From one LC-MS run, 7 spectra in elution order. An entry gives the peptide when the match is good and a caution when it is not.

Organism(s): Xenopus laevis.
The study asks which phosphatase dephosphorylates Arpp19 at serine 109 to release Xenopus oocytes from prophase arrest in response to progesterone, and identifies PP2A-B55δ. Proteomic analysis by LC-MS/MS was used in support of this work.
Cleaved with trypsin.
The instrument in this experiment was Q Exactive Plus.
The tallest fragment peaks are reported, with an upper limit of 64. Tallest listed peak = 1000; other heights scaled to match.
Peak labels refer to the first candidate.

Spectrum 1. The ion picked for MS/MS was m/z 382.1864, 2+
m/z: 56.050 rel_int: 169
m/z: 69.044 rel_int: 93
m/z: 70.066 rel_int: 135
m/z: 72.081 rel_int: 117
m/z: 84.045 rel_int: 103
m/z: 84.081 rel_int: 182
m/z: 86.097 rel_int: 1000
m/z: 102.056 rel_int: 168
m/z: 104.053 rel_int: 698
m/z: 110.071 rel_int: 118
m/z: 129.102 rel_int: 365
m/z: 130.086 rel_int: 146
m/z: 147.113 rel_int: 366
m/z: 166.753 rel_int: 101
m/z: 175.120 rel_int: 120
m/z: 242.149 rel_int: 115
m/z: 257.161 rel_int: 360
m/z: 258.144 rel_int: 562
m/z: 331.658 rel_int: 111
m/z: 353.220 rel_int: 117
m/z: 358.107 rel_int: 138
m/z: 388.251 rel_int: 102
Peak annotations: none made
Sequence: unknown

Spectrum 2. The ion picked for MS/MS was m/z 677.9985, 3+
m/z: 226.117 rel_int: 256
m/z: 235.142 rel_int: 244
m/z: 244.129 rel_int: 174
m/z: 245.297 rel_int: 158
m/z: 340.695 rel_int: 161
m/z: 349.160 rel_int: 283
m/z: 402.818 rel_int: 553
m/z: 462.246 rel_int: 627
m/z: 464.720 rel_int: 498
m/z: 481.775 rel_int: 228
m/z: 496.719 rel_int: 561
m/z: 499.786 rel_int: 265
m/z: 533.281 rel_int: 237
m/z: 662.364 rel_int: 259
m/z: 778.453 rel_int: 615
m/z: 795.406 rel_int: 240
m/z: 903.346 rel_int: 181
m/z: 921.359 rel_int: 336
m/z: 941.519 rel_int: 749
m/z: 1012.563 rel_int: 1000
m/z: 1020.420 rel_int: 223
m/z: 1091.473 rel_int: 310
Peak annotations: b2-H2O+ = 226.117, b2+ = 244.129, internal PNH = 349.160, internal PNHI = 462.246, internal PNHIA = 533.281, y6-NH3+ = 662.364, y7+ = 778.453, b9-H2O+ = 903.346, b9+ = 921.359, y8+ = 941.519, y9+ = 1012.563, b10+ = 1020.420, b11+ = 1091.473
Sequence: DKEATDGM[Oxidation]GVAYVPNHIAK
ID confidence: 90%
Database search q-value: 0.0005
Residues the ladder does not order: D1-K2, E3-G9, V13-K19

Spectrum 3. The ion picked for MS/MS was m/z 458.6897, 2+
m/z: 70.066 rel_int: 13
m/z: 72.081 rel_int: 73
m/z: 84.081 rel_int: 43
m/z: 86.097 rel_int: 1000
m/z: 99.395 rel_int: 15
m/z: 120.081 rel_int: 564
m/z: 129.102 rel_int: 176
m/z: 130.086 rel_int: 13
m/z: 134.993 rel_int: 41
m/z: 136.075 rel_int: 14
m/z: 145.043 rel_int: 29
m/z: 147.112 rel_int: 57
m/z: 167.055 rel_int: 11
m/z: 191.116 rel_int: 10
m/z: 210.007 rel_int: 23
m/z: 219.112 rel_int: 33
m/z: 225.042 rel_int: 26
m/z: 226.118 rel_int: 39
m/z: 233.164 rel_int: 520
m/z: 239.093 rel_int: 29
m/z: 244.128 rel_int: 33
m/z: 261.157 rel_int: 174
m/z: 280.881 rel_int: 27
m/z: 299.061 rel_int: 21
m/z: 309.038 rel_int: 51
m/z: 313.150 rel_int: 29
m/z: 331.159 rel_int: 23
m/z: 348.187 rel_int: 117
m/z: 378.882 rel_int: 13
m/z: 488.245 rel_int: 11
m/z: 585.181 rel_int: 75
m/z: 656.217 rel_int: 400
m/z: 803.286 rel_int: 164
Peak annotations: none made
Sequence: not identified

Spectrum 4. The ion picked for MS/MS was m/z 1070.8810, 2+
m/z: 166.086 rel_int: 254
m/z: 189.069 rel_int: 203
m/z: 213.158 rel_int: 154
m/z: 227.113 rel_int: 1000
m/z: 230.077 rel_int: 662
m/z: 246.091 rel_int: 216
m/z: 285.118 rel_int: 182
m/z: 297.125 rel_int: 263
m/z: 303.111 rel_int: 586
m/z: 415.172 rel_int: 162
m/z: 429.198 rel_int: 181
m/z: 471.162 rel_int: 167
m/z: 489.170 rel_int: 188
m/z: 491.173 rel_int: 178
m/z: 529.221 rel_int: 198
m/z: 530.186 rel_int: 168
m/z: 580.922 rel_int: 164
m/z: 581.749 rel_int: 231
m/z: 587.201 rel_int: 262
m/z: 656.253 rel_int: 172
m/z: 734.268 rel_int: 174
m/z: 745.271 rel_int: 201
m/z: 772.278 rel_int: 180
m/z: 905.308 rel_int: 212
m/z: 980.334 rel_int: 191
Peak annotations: none made
Sequence: no peptide assigned

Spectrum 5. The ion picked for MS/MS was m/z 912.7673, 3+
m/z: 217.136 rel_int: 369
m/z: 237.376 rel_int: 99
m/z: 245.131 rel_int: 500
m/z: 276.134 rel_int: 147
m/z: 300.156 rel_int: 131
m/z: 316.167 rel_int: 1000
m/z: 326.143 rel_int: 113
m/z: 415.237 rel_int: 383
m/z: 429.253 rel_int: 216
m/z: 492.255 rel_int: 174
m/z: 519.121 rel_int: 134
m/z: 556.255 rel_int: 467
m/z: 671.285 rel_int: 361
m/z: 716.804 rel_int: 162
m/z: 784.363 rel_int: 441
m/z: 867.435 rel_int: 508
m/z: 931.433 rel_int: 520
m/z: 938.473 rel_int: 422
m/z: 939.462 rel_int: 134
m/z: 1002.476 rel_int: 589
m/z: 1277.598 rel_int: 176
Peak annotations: a2+ = 217.136, b2+ = 245.131, internal FQ = 276.134, b3+ = 316.167, internal PNN = 326.143, internal MAIV = 415.237, b4+ = 429.253, y4-CH4SO+ = 492.255, y4+ = 556.255, y5+ = 671.285, y6+ = 784.363, y7-CH4SO+ = 867.435, y7+ = 931.433, y8-CH4SO+ = 938.473, y8+ = 1002.476, y10+ = 1277.598
Sequence: IMAIVDPNNSGM[Oxidation]VTFQAFIDFM[Oxidation]SR
ID confidence: 90%
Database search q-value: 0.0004
Residues the ladder does not order: I1-M2, V5-T14, F15-Q16, F21-R24

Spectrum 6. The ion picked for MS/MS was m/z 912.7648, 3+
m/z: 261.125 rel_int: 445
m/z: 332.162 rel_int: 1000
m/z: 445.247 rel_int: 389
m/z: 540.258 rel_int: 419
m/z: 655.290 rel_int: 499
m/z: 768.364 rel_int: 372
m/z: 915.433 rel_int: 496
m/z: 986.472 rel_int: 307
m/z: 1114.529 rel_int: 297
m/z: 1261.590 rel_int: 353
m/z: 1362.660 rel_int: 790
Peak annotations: b2+ = 261.125, b3+ = 332.162, b4+ = 445.247, y4+ = 540.258, y5+ = 655.290, y6+ = 768.364, y7+ = 915.433, y8+ = 986.472, y9+ = 1114.529, y10+ = 1261.590
Sequence: IM[Oxidation]AIVDPNNSGM[Oxidation]VTFQAFIDFMSR
ID confidence: 90%
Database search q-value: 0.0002
Residues the ladder does not order: I1-M2, V5-T14, F21-R24

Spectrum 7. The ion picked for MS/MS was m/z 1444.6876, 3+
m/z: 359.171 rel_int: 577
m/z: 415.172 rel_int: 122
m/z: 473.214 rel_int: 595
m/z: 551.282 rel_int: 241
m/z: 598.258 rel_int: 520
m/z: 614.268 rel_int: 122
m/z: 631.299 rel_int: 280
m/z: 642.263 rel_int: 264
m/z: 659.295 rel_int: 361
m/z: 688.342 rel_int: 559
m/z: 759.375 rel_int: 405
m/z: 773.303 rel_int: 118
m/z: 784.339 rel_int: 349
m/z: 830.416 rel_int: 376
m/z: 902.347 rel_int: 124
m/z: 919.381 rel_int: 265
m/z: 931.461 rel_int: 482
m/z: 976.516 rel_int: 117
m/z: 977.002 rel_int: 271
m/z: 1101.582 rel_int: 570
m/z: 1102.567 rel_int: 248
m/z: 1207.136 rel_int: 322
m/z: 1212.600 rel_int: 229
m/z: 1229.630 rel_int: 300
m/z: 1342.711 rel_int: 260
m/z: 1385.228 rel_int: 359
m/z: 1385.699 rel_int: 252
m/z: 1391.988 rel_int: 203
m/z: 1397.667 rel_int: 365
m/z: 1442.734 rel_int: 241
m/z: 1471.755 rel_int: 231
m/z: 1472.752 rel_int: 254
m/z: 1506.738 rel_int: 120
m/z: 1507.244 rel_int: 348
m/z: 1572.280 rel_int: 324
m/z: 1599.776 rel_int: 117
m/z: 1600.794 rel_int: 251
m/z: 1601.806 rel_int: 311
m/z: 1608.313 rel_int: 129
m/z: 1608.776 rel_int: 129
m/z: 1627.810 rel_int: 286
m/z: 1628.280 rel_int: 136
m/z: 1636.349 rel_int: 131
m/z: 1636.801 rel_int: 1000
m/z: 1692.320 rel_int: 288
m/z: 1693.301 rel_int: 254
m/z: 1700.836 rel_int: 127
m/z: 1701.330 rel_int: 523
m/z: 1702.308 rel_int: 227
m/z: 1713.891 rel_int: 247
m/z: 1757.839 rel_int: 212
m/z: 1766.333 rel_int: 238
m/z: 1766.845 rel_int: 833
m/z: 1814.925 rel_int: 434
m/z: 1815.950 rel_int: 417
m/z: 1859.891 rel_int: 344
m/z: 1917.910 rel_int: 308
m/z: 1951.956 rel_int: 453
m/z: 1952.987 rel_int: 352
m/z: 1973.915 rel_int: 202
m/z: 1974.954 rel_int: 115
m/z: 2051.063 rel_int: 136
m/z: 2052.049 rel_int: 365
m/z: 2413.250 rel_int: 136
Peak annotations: internal PFN = 359.171, internal NNW = 415.172, internal PFNN = 473.214, y4+ = 551.282, b6-NH3+ = 598.258, internal PFNNW = 659.295, y5+ = 688.342, y6+ = 759.375, b7-NH3+ = 784.339, y7+ = 830.416, y8+ = 931.461, y17++ = 976.516, y10+ = 1101.582, y11-NH3+ = 1212.600, y11+ = 1229.630, y12+ = 1342.711, y13+ = 1471.755, y13+ M+1 = 1472.752, y26++ = 1506.738, y26++ M+1 = 1507.244, y27++ = 1572.280, y14+ = 1600.794, y14+ M+1 = 1601.806, y29-NH3++ = 1627.810, b30-H2O++ = 1692.320, y30++ = 1700.836, y15+ = 1713.891, y31-NH3++ = 1757.839, y31++ = 1766.333, y31++ M+1 = 1766.845, y16+ = 1814.925, y17+ = 1951.956, y18+ = 2051.063
Sequence: AAPFNNWMEGAMEDLQDTFIVHTIEEIQGLTAAHEQFK
ID confidence: 90%
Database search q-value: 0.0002
Residues the ladder does not order: A1-W7, E9-A11, E13-I20, G29-L30, E35-K38